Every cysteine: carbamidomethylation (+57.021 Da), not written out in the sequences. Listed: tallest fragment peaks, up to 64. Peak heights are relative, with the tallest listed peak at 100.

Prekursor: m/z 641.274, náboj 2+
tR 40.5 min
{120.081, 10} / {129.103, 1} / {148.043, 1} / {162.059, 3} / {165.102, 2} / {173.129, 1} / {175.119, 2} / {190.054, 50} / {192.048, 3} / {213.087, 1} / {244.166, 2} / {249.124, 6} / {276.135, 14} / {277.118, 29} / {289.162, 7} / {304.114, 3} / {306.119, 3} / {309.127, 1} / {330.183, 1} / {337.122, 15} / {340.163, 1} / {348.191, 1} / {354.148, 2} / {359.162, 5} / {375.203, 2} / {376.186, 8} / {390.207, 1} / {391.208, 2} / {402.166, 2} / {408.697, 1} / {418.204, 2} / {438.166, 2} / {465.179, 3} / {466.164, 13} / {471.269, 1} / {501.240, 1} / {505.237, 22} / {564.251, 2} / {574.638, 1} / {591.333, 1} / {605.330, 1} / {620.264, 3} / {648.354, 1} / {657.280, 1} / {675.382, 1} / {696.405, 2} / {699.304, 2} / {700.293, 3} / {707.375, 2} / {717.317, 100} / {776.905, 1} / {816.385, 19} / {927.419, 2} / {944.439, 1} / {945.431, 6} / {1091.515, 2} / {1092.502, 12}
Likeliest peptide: [Carbamyl]-M[Oxidation]FQVPDSEGGR
Match confidence: 90%
Mods: carbamylation on the N-terminus and oxidation on M1 | Calculated monoisotopic mass: 1280.5456 Da | Matched intensity: 51% | Bond coverage: 9 of 10 | Protein match: Jupiter microtubule associated homolog 2 (JPT2, Q9H910) | Protein positions: 1-11 | Taxon: Homo sapiens | Observed mass: 1280.533 Da | Order not fixed by the main ion series: none
Fragment ions: 120.08 = F immonium | 175.12 = y1 | 213.09 = int(PD) | 276.14 = int(FQ) | 289.16 = y3 | 359.16 = y7^2+ | 375.20 = int(FQV) | 408.70 = y8^2+ | 418.20 = y4 | 505.24 = y5 | 620.26 = y6 | 699.30 = y7-H2O | 700.29 = y7-NH3 | 717.32 = y7 | 816.39 = y8 | 927.42 = y9-NH3 | 944.44 = y9 | 1091.52 = y10

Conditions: The sample is from Homo sapiens. Protease for the digest: trypsin. MS/MS fragmentation: HCD.